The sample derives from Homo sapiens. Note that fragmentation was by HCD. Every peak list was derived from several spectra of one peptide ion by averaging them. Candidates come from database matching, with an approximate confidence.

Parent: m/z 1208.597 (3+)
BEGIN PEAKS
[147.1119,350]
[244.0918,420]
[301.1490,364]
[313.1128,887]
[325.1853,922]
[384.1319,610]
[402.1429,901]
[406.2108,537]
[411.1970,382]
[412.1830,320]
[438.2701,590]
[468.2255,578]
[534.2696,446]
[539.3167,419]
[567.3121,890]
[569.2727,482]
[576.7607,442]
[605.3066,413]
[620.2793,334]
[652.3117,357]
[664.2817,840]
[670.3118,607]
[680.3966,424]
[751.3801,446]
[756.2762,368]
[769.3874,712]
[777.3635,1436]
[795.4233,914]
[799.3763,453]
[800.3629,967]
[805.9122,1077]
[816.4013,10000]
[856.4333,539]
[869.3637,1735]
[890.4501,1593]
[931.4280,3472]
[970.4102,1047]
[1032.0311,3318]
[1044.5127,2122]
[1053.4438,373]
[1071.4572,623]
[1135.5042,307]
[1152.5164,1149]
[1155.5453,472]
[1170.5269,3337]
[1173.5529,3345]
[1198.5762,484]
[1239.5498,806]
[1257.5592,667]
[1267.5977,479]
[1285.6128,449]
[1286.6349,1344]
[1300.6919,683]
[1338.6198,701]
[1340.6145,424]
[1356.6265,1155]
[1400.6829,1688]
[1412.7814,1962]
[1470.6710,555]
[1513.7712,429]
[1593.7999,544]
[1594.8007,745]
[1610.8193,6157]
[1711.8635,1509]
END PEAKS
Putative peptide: C[Carbamidomethyl]GPSPPC[Carbamidomethyl]ITTVSVNESLLTPLNLEIDPNAQC[Carbamidomethyl]VK
Estimated probability: 99%
Share of listed intensity explained: 76%; Backbone bonds with an ion: 22 of 32; Residues whose order the peaks leave open: C1-S4, P5-C7, E15-L18, P27-N28, C31-V32
Ions assigned:
BEGIN PEAKS
[147.1119,350] (y1)
[244.0918,420] (int. NE)
[301.1490,364] (int. SVN)
[313.1128,887] (?)
[325.1853,922] (int. PLN)
[384.1319,610] (b4-H2O)
[402.1429,901] (b4)
[406.2108,537] (y3)
[411.1970,382] (int. PNAQ)
[412.1830,320] (?)
[438.2701,590] (int. PLNL)
[468.2255,578] (int. PPC[Carbamidomethyl]I)
[534.2696,446] (y4)
[539.3167,419] (?)
[567.3121,890] (int. PLNLE)
[569.2727,482] (int. PPC[Carbamidomethyl]IT)
[576.7607,442] (?)
[605.3066,413] (y5)
[620.2793,334] (?)
[652.3117,357] (int. PSPPC[Carbamidomethyl]I)
[664.2817,840] (?)
[670.3118,607] (int. PPC[Carbamidomethyl]ITT)
[680.3966,424] (int. PLNLEI)
[751.3801,446] (?)
[756.2762,368] (b7)
[769.3874,712] (?)
[777.3635,1436] (?)
[795.4233,914] (?)
[799.3763,453] (y7-NH3)
[800.3629,967] (?)
[805.9122,1077] (y14++)
[816.4013,10000] (y7)
[856.4333,539] (y15++)
[869.3637,1735] (b8)
[890.4501,1593] (?)
[931.4280,3472] (y8)
[970.4102,1047] (b9)
[1032.0311,3318] (?)
[1044.5127,2122] (y9)
[1053.4438,373] (b10-H2O)
[1071.4572,623] (b10)
[1135.5042,307] (?)
[1152.5164,1149] (b11-H2O)
[1155.5453,472] (y10-H2O)
[1170.5269,3337] (b11)
[1173.5529,3345] (y10)
[1198.5762,484] (?)
[1239.5498,806] (b12-H2O)
[1257.5592,667] (b12)
[1267.5977,479] (?)
[1285.6128,449] (?)
[1286.6349,1344] (y11)
[1300.6919,683] (?)
[1338.6198,701] (b13-H2O)
[1340.6145,424] (?)
[1356.6265,1155] (b13)
[1400.6829,1688] (y12)
[1412.7814,1962] (?)
[1470.6710,555] (b14)
[1513.7712,429] (y13)
[1593.7999,544] (y14-NH3)
[1594.8007,745] (y14-NH3 isotope)
[1610.8193,6157] (y14)
[1711.8635,1509] (y15)
END PEAKS